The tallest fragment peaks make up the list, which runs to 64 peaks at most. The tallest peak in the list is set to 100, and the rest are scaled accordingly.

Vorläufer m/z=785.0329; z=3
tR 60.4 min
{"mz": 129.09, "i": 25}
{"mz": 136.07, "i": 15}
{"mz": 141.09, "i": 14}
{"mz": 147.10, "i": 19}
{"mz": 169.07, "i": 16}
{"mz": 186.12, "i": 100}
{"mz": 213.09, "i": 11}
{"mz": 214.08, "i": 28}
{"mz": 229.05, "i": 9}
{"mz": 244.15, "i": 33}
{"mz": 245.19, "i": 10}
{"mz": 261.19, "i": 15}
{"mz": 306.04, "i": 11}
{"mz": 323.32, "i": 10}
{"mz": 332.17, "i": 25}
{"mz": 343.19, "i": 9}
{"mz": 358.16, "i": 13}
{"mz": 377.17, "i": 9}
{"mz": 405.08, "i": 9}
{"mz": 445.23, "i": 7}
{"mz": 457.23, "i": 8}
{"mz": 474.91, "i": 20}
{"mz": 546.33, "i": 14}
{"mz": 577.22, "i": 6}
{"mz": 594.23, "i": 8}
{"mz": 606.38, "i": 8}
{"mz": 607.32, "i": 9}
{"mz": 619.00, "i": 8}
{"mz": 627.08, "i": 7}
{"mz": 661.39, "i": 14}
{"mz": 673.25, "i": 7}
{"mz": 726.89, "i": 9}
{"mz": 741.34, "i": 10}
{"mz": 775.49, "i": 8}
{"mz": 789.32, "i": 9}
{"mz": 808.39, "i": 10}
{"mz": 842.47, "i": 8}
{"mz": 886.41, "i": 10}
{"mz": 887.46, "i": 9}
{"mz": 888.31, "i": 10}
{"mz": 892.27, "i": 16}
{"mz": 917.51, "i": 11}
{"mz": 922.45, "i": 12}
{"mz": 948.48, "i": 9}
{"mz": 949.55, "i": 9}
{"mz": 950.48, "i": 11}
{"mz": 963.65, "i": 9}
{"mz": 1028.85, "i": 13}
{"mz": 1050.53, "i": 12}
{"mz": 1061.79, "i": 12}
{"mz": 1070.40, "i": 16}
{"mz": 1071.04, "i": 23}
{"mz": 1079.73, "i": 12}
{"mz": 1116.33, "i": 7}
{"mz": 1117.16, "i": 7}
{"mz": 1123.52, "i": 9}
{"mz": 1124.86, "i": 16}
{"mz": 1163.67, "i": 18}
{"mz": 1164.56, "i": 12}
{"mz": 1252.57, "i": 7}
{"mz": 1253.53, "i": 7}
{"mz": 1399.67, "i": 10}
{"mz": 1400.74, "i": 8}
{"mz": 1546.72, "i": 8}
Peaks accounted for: 147.10 y1, 261.19 y2, 332.17 y3, 445.23 y4, 546.33 y5, 661.39 y6, 808.39 y7, 922.45 y8, 1123.52 y10, 1252.57 y11, 627.08 y11 2+, 1399.67 y12, 1546.72 y13, 842.47 y14 2+, 892.27 y15 2+, 1070.40 y18 2+, 214.08 b2, 673.25 b11 2+, 129.09 y1-H2O, 244.15 y2-NH3, 789.32 b7-H2O, 186.12 a2, 1400.74 y12 isotope
Matches:
- NVNNEVHFFENSNFDTIANK 98%
Elemental formula: C103H149N29O35
Bond coverage: 16 of 19
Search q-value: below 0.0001
Protein: Eukaryotic translation initiation factor 2A (eif2a.L, A0A1L8GAF3)
Position in protein: 145-164
Species: Xenopus laevis

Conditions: The specimen is from Xenopus laevis. Sample details: material: egg extract; extract: biotinylated H3.3 N-terminal tail peptide pull-down, streptavidin beads. Digest: trypsin. Fragmentation was carried out by HCD, with Orbitrap Fusion as the instrument. Low-resolution MS/MS; allow 0.5 m/z on fragment masses.